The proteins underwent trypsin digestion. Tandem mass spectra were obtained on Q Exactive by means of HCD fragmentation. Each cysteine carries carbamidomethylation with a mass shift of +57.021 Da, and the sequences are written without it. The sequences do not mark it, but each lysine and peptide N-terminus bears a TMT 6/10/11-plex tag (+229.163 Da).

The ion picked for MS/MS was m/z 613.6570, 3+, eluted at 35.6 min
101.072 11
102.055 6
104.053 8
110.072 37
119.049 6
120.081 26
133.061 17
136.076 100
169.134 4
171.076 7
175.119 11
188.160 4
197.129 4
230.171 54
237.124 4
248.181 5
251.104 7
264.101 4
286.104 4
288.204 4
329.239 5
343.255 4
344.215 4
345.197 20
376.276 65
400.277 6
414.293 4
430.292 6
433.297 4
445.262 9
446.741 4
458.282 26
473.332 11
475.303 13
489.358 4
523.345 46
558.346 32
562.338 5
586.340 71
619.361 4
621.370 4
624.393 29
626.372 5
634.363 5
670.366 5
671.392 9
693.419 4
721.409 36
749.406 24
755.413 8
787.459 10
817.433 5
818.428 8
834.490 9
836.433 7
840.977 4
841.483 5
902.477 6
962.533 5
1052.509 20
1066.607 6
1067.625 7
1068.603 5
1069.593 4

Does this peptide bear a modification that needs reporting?
No reportable modification.

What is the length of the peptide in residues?
Residue count: 11.

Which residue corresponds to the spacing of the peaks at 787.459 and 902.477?
The two peaks differ by 115.018; this matches aspartate (D), residue mass 115.027.

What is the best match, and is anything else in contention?
DLQYSTDYTFK
How sure: 0.99
Other possibilities: n/a

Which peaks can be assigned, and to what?
136.08	imm. Y
586.34	b3
376.28	y1
230.17	intact tag
523.35	y2
721.41	a4
558.35	a3
624.39	y3
120.08	imm. F
458.28	b2
749.41	b4
345.20	b1
1052.51	b7
101.07	imm. Q
787.46	y4
818.43	b5-H2O
251.10	internal-YS
836.43	b5
902.48	y5
430.29	a2

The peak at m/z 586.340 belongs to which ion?
For m/z 586.340, the assignment is b3: the first 3 residues (DLQ), charge 1+.